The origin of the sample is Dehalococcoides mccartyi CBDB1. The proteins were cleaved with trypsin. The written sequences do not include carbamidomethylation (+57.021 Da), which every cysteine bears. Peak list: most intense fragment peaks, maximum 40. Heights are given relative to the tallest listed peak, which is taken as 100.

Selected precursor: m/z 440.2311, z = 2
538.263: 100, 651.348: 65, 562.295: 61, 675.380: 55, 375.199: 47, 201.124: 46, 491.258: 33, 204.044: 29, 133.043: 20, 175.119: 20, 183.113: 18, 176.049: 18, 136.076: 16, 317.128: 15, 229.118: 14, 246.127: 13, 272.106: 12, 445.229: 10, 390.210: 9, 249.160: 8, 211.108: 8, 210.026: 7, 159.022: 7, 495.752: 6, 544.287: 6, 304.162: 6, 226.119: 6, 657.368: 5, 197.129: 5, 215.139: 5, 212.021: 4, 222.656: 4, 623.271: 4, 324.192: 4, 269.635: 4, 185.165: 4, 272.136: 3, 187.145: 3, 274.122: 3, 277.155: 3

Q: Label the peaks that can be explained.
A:
175.119  y1
304.162  y2
375.199  y3
538.263  y4
269.635  y4^2+
651.348  y5
229.118  b2
211.108  b2-18
324.192  b3-18
201.124  a2
249.160  internal-IY-28
277.155  internal-IY
136.076  imm(Y)

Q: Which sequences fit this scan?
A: {"EVIYAER": "99%"}

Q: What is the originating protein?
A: Protein translocase subunit SecA (secA, Q3ZZG5), residues 710 to 716.

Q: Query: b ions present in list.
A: b2.

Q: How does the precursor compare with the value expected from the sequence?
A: We calculate m/z 440.2322, so the error is -2.4 ppm.

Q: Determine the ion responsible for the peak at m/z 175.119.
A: That's y1 at m/z 175.119, in other words the last residue (R), charge 1+.